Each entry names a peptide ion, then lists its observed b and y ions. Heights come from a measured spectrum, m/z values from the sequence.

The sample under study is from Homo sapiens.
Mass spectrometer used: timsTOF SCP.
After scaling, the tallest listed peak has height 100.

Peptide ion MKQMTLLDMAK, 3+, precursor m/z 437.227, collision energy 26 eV
349.190 ... 95 (y3) | 388.201 ... 95 (b3) | 464.217 ... 100 (y4) | 519.242 ... 80 (b4) | 577.301 ... 85 (y5) | 620.289 ... 14 (b5) | 690.385 ... 65 (y6)

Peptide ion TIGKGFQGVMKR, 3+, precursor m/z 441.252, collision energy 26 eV
303.214 ... 40 (y2) | 434.254 ... 100 (y3) | 444.751 ... 46 (b9²⁺) | 510.271 ... 8 (b10²⁺) | 525.797 ... 43 (y9²⁺) | 533.323 ... 76 (y4) | 554.308 ... 53 (y10²⁺) | 574.318 ... 38 (b11²⁺)
590.344 ... 90 (y5) | 610.850 ... 44 (y11²⁺) | 718.403 ... 37 (y6) | 789.425 ... 38 (b8) | 865.471 ... 39 (y7) | 922.493 ... 22 (y8)

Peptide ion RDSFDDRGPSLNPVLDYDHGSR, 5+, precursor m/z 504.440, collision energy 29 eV
272.135 ... 58 (b2) | 319.172 ... 19 (y3) | 359.167 ... 54 (b3) | 367.664 ... 72 (y6²⁺) | 425.178 ... 67 (y7²⁺) | 456.231 ... 64 (y4) | 475.210 ... 25 (b8²⁺) | 567.252 ... 100 (b10²⁺)
571.258 ... 42 (y5) | 621.263 ... 57 (b5) | 623.794 ... 53 (b11²⁺) | 680.816 ... 47 (b12²⁺) | 734.322 ... 21 (y6) | 736.290 ... 42 (b6) | 849.349 ... 8 (y7) | 1046.465 ... 23 (b9)

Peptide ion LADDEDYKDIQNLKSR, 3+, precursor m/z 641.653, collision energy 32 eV
262.151 ... 71 (y2) | 300.155 ... 37 (b3) | 390.246 ... 38 (y3) | 429.761 ... 68 (y7²⁺) | 487.275 ... 79 (y8²⁺) | 503.330 ... 54 (y4) | 533.222 ... 21 (b9²⁺) | 551.322 ... 29 (y9²⁺)
617.373 ... 59 (y5) | 632.854 ... 100 (y10²⁺) | 690.367 ... 40 (y11²⁺) | 745.432 ... 25 (y6) | 754.889 ... 53 (y12²⁺) | 812.402 ... 63 (y13²⁺) | 822.315 ... 42 (b7) | 858.516 ... 35 (y7)
869.916 ... 94 (y14²⁺) | 905.434 ... 62 (y15²⁺) | 973.543 ... 50 (y8) | 1101.637 ... 50 (y9)

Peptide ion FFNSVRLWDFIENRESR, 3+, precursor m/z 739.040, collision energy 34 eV
262.151 ... 60 (y2) | 295.144 ... 46 (b2) | 331.172 ... 47 (y5²⁺) | 391.194 ... 41 (y3) | 452.236 ... 34 (y7²⁺) | 496.219 ... 39 (b4) | 525.770 ... 71 (y8²⁺) | 525.780 ... 100 (b8²⁺)
583.293 ... 35 (b9²⁺) | 661.338 ... 27 (y5) | 676.323 ... 51 (y10²⁺) | 713.369 ... 30 (b11²⁺) | 732.865 ... 48 (y11²⁺) | 864.473 ... 33 (b7) | 1165.579 ... 12 (b9)

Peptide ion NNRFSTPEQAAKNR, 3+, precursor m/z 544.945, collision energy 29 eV
244.651 ... 75 (y4²⁺) | 289.162 ... 34 (y2) | 344.198 ... 59 (y6²⁺) | 360.675 ... 77 (b6²⁺) | 385.194 ... 31 (b3) | 409.201 ... 32 (b7²⁺) | 417.257 ... 59 (y3) | 457.246 ... 100 (y8²⁺)
473.723 ... 22 (b8²⁺) | 488.294 ... 99 (y4) | 507.770 ... 40 (y9²⁺) | 532.263 ... 53 (b4) | 537.752 ... 51 (b9²⁺) | 559.331 ... 87 (y5) | 573.270 ... 41 (b10²⁺) | 619.295 ... 37 (b5)
687.390 ... 51 (y6) | 702.871 ... 57 (y12²⁺) | 720.342 ... 94 (b6) | 816.432 ... 31 (y7) | 913.485 ... 41 (y8) | 946.438 ... 44 (b8)

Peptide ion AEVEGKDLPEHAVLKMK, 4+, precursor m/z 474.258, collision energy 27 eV
278.153 ... 52 (y2) | 406.248 ... 33 (y3) | 413.752 ... 28 (y7²⁺) | 519.332 ... 62 (y4) | 526.800 ... 100 (y9²⁺) | 583.342 ... 38 (y10²⁺) | 618.401 ... 42 (y5) | 638.812 ... 20 (b12²⁺)
640.855 ... 73 (y11²⁺) | 689.438 ... 8 (y6) | 729.341 ... 38 (b7) | 733.413 ... 40 (y13²⁺) | 826.497 ... 17 (y7) | 955.539 ... 37 (y8) | 1052.592 ... 27 (y9) | 1165.676 ... 8 (y10)

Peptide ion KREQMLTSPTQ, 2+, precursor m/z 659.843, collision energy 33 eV
248.124 ... 100 (y2) | 345.177 ... 68 (y3) | 673.345 ... 54 (b5) | 777.381 ... 60 (y7) | 887.477 ... 24 (b7) | 974.509 ... 64 (b8)

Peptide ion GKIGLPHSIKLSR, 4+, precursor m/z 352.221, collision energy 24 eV
252.169 ... 81 (y4²⁺) | 262.151 ... 100 (y2) | 356.229 ... 77 (b4) | 375.235 ... 100 (y3) | 420.756 ... 73 (y7²⁺) | 469.283 ... 53 (y8²⁺) | 503.330 ... 49 (y4) | 616.414 ... 65 (y5)
703.425 ... 13 (b7) | 703.446 ... 52 (y6) | 840.505 ... 80 (y7)

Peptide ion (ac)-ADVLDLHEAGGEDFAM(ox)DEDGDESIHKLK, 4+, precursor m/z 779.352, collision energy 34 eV
229.082 ... 66 (b2) | 260.197 ... 47 (y2) | 328.150 ... 50 (b3) | 388.292 ... 59 (y3) | 427.758 ... 100 (y7²⁺) | 441.234 ... 47 (b4) | 485.272 ... 58 (y8²⁺) | 513.783 ... 40 (y9²⁺)
525.351 ... 53 (y4) | 571.296 ... 48 (y10²⁺) | 625.288 ... 60 (b12²⁺) | 635.817 ... 70 (y11²⁺) | 638.435 ... 38 (y5) | 693.331 ... 76 (y12²⁺) | 725.467 ... 22 (y6) | 766.849 ... 59 (y13²⁺)
802.367 ... 78 (y14²⁺) | 806.404 ... 47 (b7) | 875.901 ... 20 (y15²⁺) | 933.415 ... 64 (y16²⁺) | 935.447 ... 28 (b8) | 1026.447 ... 37 (y18²⁺) | 1026.558 ... 8 (y9) | 1090.476 ... 47 (y20²⁺)
1154.997 ... 70 (y21²⁺)

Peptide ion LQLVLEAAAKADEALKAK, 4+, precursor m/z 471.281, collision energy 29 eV
242.150 ... 58 (b2) | 346.245 ... 75 (y3) | 355.234 ... 66 (b3) | 423.240 ... 94 (y8²⁺) | 454.302 ... 87 (b4) | 459.329 ... 67 (y4) | 487.287 ... 77 (y9²⁺) | 522.806 ... 100 (y10²⁺)
530.366 ... 25 (y5) | 558.325 ... 77 (y11²⁺) | 593.843 ... 95 (y12²⁺) | 658.364 ... 92 (y13²⁺) | 659.409 ... 75 (y6) | 696.429 ... 62 (b6) | 714.906 ... 96 (y14²⁺) | 845.473 ... 13 (y8)

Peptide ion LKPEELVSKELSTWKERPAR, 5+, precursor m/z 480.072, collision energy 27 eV
343.209 ... 32 (y3) | 378.727 ... 39 (y6²⁺) | 499.310 ... 33 (y4) | 522.291 ... 29 (y8²⁺) | 565.807 ... 70 (y9²⁺) | 597.324 ... 25 (b5) | 622.349 ... 100 (y10²⁺) | 686.870 ... 38 (y11²⁺)
750.918 ... 55 (y12²⁺) | 794.434 ... 42 (y13²⁺) | 843.968 ... 33 (y14²⁺)

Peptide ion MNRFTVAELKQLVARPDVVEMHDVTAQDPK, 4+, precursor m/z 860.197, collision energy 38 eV
244.166 ... 100 (y2) | 325.658 ... 91 (b5²⁺) | 402.192 ... 58 (b3) | 505.749 ... 87 (y9²⁺) | 571.269 ... 51 (y10²⁺) | 650.308 ... 90 (b5) | 659.336 ... 57 (y6) | 659.850 ... 71 (b11²⁺)
716.392 ... 58 (b12²⁺) | 734.859 ... 47 (y13²⁺) | 749.376 ... 56 (b6) | 758.404 ... 86 (y7) | 765.927 ... 65 (b13²⁺) | 792.372 ... 59 (y14²⁺) | 820.413 ... 9 (b7) | 873.431 ... 43 (y8)
879.496 ... 54 (b15²⁺) | 949.456 ... 10 (b8) | 954.468 ... 23 (y17²⁺) | 985.536 ... 60 (b17²⁺) | 1004.002 ... 58 (y18²⁺) | 1010.490 ... 52 (y9) | 1062.540 ... 11 (b9) | 1149.125 ... 41 (b20²⁺)

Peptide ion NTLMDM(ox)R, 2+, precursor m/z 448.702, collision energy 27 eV
322.154 ... 54 (y2) | 329.182 ... 57 (b3) | 437.181 ... 34 (y3) | 568.222 ... 100 (y4) | 681.306 ... 36 (y5) | 782.354 ... 44 (y6)